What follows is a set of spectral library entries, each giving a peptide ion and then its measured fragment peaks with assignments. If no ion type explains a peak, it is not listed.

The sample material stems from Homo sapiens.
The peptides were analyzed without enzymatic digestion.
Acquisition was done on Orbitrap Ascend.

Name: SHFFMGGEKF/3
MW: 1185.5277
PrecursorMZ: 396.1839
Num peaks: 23
110.071 4 Imm-H
115.050 2 int GG
120.081 28 Imm-F
166.086 3 y1
197.104 4 a2
207.088 2 b2-H2O
225.098 56 b2
231.620 2 y4-H2O(2+)
240.135 24 int EK-H2O
240.627 4 y4(2+)
258.145 2 int EK
269.137 3 y5(2+)
277.155 5 y2-NH3
285.135 2 int HF
294.181 22 y2
354.156 5 b6(2+)
372.167 100 b3
405.212 3 y3-H2O
423.223 3 y3
480.247 9 y4
491.240 23 a4
519.235 40 b4
537.268 48 y5
How sure: 99%

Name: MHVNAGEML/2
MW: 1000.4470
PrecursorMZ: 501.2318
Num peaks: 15
110.071 8 Imm-H
132.102 14 y1
237.135 5 int HV
258.109 3 int AGE
263.143 20 y2
269.107 19 b2
368.176 14 b3
482.219 4 b4
553.256 16 b5
610.275 13 b6
711.329 13 a7
722.296 8 b7-NH3
739.320 100 b7
842.369 3 a8
870.361 27 b8
How sure: 99%

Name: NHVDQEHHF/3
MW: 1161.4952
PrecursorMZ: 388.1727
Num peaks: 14
110.071 100 Imm-H
120.081 68 Imm-F
166.086 13 y1
220.606 12 y3(2+)
235.083 30 b2-NH3
252.109 28 b2
303.145 29 y2
334.151 7 b3-NH3
340.644 22 y5-NH3(2+)
351.177 10 b3
449.179 12 b4-NH3
456.204 8 y7(2+)
466.205 15 b4
680.282 9 y5-NH3
How sure: 99%

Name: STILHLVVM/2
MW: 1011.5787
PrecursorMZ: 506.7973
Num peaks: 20
110.071 5 Imm-H
150.058 44 y1
161.093 5 a2
189.088 9 b2
227.176 4 int IL
249.127 39 y2
251.151 14 int LH
284.161 5 b3-H2O
350.219 7 int HLV
364.236 11 int ILH
449.288 5 int HLVV
477.318 5 int ILHL
524.321 6 a5
552.314 29 b5
637.402 6 a6
665.398 84 b6
736.475 45 a7
746.454 12 b7-H2O
764.467 100 b7
863.538 45 b8
How sure: 99%

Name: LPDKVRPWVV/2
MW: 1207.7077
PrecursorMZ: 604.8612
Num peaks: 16
183.149 11 a2
211.144 5 b2
326.172 2 b3
440.249 2 int PDKV
539.318 2 y9-H2O(2+)
553.336 2 b5
656.387 3 y5
709.439 2 b6
755.457 10 y6
883.552 14 y7
992.568 3 b8
998.580 21 y8
1063.646 7 a9
1091.634 9 b9
1095.632 61 y9
1208.720 100 parent
How sure: 99%

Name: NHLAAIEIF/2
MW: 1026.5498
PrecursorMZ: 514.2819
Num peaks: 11
120.081 96 Imm-F
166.086 35 y1
252.109 17 b2
279.171 21 y2
365.193 8 b3
375.201 20 b7(2+)
436.231 16 b4
507.268 44 b5
620.353 25 b6
732.372 13 b7-NH3
749.395 100 b7
How sure: 99%